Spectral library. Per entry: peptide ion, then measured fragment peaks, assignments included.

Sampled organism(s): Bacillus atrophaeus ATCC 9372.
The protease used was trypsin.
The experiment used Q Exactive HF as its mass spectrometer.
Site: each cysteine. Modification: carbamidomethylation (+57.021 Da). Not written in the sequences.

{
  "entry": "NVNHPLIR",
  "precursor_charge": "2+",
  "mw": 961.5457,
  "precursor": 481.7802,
  "mz": [70.0661,71.8271,72.0816,84.0814,86.0968,87.0557,107.0507,110.0716,120.6799,129.1026,144.9290,169.0968,175.1197,186.1234,197.0915,214.1186,230.1570,252.1084,318.2018,360.9137,366.7098,375.2241,378.9236,421.2346,424.7180,429.7522,437.2252,464.7550,473.2676,498.3389,635.4026,749.4371,769.5482],
  "intensity": [7,6,24,10,10,9,6,37,6,17,6,13,17,60,9,28,6,7,17,10,7,17,6,8,8,29,9,15,19,100,27,47,6],
  "ion": ["imm P","","imm V","","imm L/I","a1+","","imm H","","","","","y1+","a2+","b2-NH3+","b2+","","internal-NH","y5++","","y6-NH3++","y6++","","","","","","","precursor-NH3++","y4+","y5+","y6+",""]
}
Reliability: 0.99

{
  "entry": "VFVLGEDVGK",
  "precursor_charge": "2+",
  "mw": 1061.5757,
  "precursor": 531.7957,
  "mz": [74.0603,84.0446,84.0809,86.0967,91.1569,102.0549,104.0529,110.0716,120.0805,129.1019,130.0854,136.0751,147.1117,169.0975,171.1119,175.1177,185.1638,186.1227,187.0704,187.1074,204.1340,213.0851,213.1593,219.1483,245.0758,247.1431,265.8403,270.1781,301.1894,302.0974,303.1651,303.2016,346.2111,359.1908,369.2223,373.1686,401.1638,415.1824,418.2303,419.2285,458.1805,486.2546,496.2352,500.2305,514.2530,547.2654,571.2659,585.3243,604.2913,613.3157,684.2982,699.3658,702.3165,717.3746,783.3726,801.3896,816.4437,818.4410,831.5002,891.6411,900.4479,963.5162,964.5049],
  "intensity": [1,1,5,17,1,1,1,1,60,7,1,2,5,1,1,3,9,4,1,2,15,1,5,100,1,93,1,2,3,9,2,16,20,1,15,4,5,6,8,2,1,4,3,1,6,3,3,2,50,2,1,2,2,53,2,3,46,2,1,1,3,7,2],
  "ion": ["","imm E-H2O","imm K-NH3","imm L/I","","imm E","","","imm F","y1-H2O+","y1-NH3+","","y1+","","internal-LG","","internal-VL-CO","y2-H2O+","internal-GE","y2-NH3+","y2+","","internal-VL","a2+","internal-ED","b2+","","internal-VLG","","internal-GED","","y3+","b3+","y7++","","","internal-GEDV","internal-LGED","y4+","","","","","","","y5+","","","y6+","","","y7-H2O+","","y7+","","","y8+","","","","","y9+",""]
}
Reliability: 0.99